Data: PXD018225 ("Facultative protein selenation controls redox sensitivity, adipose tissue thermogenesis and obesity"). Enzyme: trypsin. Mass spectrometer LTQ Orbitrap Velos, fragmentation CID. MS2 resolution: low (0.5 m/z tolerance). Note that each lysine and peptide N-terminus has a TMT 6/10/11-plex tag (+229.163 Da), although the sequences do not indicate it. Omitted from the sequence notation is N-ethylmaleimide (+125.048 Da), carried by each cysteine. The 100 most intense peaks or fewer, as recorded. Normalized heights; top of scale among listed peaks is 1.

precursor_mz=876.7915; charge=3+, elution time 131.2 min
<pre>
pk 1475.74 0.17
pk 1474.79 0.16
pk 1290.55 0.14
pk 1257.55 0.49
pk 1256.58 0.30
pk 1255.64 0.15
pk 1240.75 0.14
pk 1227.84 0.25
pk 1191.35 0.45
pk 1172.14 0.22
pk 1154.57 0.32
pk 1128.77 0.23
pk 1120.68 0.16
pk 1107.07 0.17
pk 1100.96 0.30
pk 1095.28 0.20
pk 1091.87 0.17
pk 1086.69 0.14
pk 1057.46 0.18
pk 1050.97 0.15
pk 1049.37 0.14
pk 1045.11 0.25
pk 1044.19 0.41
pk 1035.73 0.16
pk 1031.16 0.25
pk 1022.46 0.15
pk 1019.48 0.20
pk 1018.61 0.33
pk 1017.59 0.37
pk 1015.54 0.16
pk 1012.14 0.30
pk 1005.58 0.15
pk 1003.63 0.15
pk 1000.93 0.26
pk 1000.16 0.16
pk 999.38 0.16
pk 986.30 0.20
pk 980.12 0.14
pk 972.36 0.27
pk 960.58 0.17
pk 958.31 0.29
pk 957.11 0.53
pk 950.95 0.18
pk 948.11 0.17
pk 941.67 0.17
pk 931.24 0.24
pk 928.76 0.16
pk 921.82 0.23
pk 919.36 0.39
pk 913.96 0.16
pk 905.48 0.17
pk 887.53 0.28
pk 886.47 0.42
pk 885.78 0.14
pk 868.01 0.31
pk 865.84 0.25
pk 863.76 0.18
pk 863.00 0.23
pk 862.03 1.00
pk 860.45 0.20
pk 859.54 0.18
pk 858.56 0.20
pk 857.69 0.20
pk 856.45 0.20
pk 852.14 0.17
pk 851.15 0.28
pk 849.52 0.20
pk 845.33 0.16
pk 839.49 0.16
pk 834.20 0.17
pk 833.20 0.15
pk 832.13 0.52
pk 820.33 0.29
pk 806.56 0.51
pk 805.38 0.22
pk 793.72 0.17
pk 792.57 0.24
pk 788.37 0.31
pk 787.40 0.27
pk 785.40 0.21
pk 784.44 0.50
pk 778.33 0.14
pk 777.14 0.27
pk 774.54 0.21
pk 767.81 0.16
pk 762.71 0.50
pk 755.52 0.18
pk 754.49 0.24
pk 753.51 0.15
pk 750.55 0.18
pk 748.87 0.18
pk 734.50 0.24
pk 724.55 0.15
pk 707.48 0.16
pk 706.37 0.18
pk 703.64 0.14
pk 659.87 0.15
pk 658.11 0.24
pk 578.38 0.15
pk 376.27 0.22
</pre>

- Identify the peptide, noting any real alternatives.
  CTVIGGSGFLGQHMVEQLLER (95%)

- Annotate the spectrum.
  787.40 [y(6)] | 806.56 [b(13)^2] | 886.47 [y(7)] | 887.53 [y(7) M+1] | 972.36 [b(7)] | 986.30 [y(18)^2 or b(16)^2] | 1017.59 [y(8)] | 1035.73 [y(19)^2] | 1154.57 [y(9)] | 1227.84 [b(20)^2] | 1474.79 [b(12)] | 1475.74 [b(12) M+1]

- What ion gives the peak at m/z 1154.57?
  The peak at m/z 1154.57 is the ion y(9), which here means the last 9 residues (HMVEQLLER), charge 1+.

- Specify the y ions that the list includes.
  y6, y7, y8, y9 and y19.

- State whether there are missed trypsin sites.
  No missed cleavages.